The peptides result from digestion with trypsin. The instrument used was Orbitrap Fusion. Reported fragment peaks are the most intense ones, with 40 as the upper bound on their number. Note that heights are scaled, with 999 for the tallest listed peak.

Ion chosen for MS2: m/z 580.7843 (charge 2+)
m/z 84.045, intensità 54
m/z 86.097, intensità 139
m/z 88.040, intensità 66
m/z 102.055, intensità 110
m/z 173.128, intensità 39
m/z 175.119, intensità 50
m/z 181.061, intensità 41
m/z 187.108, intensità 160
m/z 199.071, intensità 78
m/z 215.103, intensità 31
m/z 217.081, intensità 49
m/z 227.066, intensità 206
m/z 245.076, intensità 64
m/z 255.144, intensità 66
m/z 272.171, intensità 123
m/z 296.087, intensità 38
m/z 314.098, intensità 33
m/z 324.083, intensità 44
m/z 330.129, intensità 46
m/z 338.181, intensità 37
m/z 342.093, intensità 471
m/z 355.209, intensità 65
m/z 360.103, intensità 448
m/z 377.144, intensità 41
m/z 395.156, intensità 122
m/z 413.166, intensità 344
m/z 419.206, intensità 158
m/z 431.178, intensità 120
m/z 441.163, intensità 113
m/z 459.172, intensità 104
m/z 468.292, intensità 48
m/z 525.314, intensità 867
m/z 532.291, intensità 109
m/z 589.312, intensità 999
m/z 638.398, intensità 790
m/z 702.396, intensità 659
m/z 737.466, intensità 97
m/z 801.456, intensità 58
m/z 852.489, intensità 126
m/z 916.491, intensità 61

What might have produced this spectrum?
EDDVIGIM(ox)PR (confidence 99%)

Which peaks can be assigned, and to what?
* 84.045 = imm(E-H2O)
* 86.097 = imm(L/I)
* 88.040 = imm(D)
* 102.055 = a1
* 175.119 = y1
* 187.108 = int(DV-CO)
* 215.103 = int(DV)
* 217.081 = a2
* 227.066 = b2-H2O
* 245.076 = b2
* 255.144 = y2-NH3
* 272.171 = y2
* 330.129 = int(DDV)
* 342.093 = b3-H2O
* 355.209 = y3-CH4SO
* 360.103 = b3
* 419.206 = y3
* 431.178 = a4
* 441.163 = b4-H2O
* 459.172 = b4
* 468.292 = y4-CH4SO
* 525.314 = y5-CH4SO
* 532.291 = y4
* 589.312 = y5
* 638.398 = y6-CH4SO
* 702.396 = y6
* 737.466 = y7-CH4SO
* 801.456 = y7
* 852.489 = y8-CH4SO
* 916.491 = y8